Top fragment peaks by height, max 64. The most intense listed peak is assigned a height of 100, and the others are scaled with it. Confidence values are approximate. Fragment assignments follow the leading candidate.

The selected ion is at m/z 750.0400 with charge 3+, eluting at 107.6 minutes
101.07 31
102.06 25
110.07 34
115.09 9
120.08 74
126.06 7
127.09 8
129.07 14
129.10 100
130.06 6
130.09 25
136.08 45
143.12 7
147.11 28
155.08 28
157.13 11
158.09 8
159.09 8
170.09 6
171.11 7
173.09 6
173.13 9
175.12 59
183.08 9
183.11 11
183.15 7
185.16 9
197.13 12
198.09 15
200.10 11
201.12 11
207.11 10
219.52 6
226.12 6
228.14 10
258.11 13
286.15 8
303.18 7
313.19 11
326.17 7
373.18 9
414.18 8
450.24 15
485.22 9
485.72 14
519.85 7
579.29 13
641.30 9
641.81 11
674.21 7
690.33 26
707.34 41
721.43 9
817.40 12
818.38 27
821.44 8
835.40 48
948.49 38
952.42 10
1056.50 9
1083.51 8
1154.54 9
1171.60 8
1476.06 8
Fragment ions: 175.12 y1 | 303.18 y2 | 450.24 y3 | 579.29 y4 | 707.34 y5 | 835.40 y6 | 948.49 y7 | 158.09 y1-NH3 | 286.15 y2-NH3 | 690.33 y5-NH3 | 817.40 y6-H2O | 818.38 y6-NH3 | 198.09 b2-H2O | 485.22 b8-H2O++ | 485.72 b8-NH3++ | 1083.51 b9-NH3 | 1154.54 b10-NH3 | 641.30 b11-H2O++ | 101.07 a1 | 200.10 AQ internal | 258.11 EQ internal | 313.19 LAQ internal | 102.06 Imm-E | 120.08 Imm-F
ID: QSEQQRETLAQLQQEFQR as its M+1 isotope
Estimated probability: 0.60
Competing matches: QSEQQ(+0.98)RETLAQLQQEFQR (prob. 0.10); QSEQQRETLAQ(+0.98)LQQEFQR (prob. 0.10); QSEQ(+0.98)QRETLAQLQQEFQR (prob. 0.10)
Protein match: Prefoldin subunit 6 (PFDN6, O15212)
Protein positions: 100-117
Precursor neutral mass: 2247.098 Da (M+1 peak)

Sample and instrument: Taxon: Homo sapiens. Conditions of this sample: material: fibroblast cells; treatment: interleukin 1-beta; extract: nuclear protein fraction; method: data-dependent LC-MS/MS, Q Exactive, label-free. Digested with trypsin. Spectra were acquired by HCD fragmentation.